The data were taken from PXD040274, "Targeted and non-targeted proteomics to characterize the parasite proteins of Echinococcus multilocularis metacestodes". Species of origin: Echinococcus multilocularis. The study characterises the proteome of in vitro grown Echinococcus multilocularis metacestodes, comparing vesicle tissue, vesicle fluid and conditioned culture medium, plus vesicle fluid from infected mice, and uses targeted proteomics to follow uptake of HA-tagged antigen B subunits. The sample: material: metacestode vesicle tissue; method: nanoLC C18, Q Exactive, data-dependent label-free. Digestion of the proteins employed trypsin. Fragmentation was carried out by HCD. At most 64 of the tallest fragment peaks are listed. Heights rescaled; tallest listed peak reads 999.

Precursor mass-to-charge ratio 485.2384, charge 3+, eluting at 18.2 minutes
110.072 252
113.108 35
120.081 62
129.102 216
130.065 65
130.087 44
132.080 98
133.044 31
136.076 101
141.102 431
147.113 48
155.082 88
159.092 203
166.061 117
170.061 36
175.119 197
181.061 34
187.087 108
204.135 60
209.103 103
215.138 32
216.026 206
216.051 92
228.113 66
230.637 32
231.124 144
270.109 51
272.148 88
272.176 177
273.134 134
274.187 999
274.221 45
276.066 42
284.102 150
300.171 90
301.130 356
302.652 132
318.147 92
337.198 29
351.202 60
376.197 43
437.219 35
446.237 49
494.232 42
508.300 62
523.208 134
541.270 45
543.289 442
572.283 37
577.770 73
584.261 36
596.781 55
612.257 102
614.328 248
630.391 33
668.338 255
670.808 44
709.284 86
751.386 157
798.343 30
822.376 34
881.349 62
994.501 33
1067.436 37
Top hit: LWC(+57.02)DKHAPGDVR [99%]
Molecular formula: C63H96N20O18S; Monoisotopic mass: 1452.6932 Da; Precursor mass error: +0.1 ppm; Intensity explained: 46%; Cleavages seen: 9 of 11; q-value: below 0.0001; Protein's organism: Echinococcus multilocularis; Observed mass: 1452.693 Da
Fragment annotation: 110.072 (imm(H)) | 133.044 (imm(C(cam))) | 155.082 (internal PG) | 159.092 (imm(W)) | 175.119 (y1) | 209.103 (internal HA) | 270.109 (internal PGD) | 272.148 (y5++) | 272.176 (a2) | 274.187 (y2) | 276.066 (internal C(+57.02)D) | 300.171 (b2) | 337.198 (internal KHA) | 376.197 (y7++) | 446.237 (y4) | 543.289 (y5) | 577.770 (y10++) | 614.328 (y6) | 670.808 (y11++) | 751.386 (y7) | 822.376 (b6-H2O) | 994.501 (y9)